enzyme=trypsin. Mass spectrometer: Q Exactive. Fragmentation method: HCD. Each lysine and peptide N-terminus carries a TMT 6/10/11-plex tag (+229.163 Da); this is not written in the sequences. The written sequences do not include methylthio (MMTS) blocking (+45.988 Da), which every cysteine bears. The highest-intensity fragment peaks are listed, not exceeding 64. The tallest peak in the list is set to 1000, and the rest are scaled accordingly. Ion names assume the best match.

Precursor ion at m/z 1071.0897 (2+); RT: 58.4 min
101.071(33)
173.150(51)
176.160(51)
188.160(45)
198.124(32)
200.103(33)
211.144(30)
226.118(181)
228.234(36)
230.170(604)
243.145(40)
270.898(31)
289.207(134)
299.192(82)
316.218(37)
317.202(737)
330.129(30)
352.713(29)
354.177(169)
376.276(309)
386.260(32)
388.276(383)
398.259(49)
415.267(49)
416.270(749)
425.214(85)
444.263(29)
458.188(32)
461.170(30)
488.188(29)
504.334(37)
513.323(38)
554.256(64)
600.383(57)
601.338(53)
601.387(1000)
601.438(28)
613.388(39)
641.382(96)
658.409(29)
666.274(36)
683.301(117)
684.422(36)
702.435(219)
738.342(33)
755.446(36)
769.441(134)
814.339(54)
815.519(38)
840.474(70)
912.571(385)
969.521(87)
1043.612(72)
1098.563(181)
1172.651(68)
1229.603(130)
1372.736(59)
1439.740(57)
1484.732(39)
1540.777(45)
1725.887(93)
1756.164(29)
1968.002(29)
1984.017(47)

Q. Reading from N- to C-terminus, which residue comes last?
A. It is lysine (K).

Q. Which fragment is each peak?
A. 376.276 [y1 +K]; 504.334 [y2 +Q]; 601.387 [y3 +P]; 702.435 [y4 +T]; 815.519 [y5 +L]; 912.571 [y6 +P]; 1043.612 [y7 +M]; 1172.651 [y8 +E]; 1372.736 [y10 +AE]; 317.202 [b1 +S]; 416.270 [b2 +V]; 513.323 [b3 +P]; 641.382 [b4 +Q]; 769.441 [b5 +Q]; 840.474 [b6 +A]; 969.521 [b7 +E]; 1098.563 [b8 +E]; 1229.603 [b9 +M]; 1439.740 [b11 +PL]; 1540.777 [b12 +T]; 684.422 [y4-H2O]; 398.259 [b2-H2O]; 289.207 [a1]; 388.276 [a2]; 613.388 [a4]; 198.124 [internal PQ-CO]; 200.103 [internal QA]; 211.144 [internal PL]; 226.118 [internal PQ]; 330.129 [internal AEE]; 354.177 [internal PQQ]; 425.214 [internal PQQA]; 458.188 [internal QAEE]; 461.170 [internal AEEM]; 554.256 [internal PQQAE]; 683.301 [internal PQQAEE]; 101.071 [immonium Q]; 230.170 [cleaved tag]

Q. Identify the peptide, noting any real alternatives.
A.
#1 SVPQQAEEMPLTPQK (0.99)

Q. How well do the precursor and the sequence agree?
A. A theoretical m/z of 1071.0875 puts the error at +2.1 ppm.

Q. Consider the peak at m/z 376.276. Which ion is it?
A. m/z 376.276 is identified as y1, representing the last residue (K), charge 1+.